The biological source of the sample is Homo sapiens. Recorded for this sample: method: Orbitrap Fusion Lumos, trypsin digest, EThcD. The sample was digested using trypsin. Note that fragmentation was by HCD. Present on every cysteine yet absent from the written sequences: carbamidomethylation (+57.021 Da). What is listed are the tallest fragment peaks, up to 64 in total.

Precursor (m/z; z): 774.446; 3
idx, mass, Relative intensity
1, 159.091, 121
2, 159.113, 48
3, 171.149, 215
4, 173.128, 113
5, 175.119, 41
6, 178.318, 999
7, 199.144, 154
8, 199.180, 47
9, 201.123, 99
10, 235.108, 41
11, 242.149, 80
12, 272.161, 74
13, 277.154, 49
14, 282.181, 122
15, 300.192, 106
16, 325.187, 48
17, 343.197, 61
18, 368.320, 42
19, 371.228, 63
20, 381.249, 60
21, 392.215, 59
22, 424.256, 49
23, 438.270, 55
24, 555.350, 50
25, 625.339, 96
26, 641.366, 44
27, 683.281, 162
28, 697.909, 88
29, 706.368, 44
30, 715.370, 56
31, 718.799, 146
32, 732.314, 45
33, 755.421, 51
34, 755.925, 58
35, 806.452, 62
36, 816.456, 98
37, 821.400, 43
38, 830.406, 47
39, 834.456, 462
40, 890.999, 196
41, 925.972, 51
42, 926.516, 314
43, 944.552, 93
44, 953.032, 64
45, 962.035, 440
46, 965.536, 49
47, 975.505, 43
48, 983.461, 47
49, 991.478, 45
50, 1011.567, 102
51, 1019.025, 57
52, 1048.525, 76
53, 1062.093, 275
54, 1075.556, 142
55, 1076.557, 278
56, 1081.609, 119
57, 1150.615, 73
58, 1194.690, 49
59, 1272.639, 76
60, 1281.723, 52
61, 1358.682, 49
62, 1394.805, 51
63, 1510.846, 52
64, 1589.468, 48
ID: VVTVAALGTN(+0.98)ISIHKDEIGKVR - 99%
Formula: C102H177N29O32 | Theoretical neutral mass: 2320.3114 Da | Bond coverage: 14 of 21 | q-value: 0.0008
Marked peaks:
ion	m/z
a2	171.149
int(VT-CO)	173.128
y1	175.119
b2	199.144
int(VT)	201.123
int(VAA)	242.149
int(TVA)	272.161
b3-H2O	282.181
b3	300.192
int(TVAA)	343.197
int(VTVA)	371.228
b4-H2O	381.249
y11²⁺	641.366
y12²⁺	697.909
y13²⁺	755.421
y13²⁺ 13C	755.925
y7	816.456
y15²⁺	834.456
y16²⁺	890.999
y17²⁺	926.516
y8	944.552
y18-H2O²⁺	953.032
y18²⁺	962.035
y19²⁺	1011.567
y20²⁺	1062.093
y9	1081.609
y10	1194.690
y11	1281.723
y12	1394.805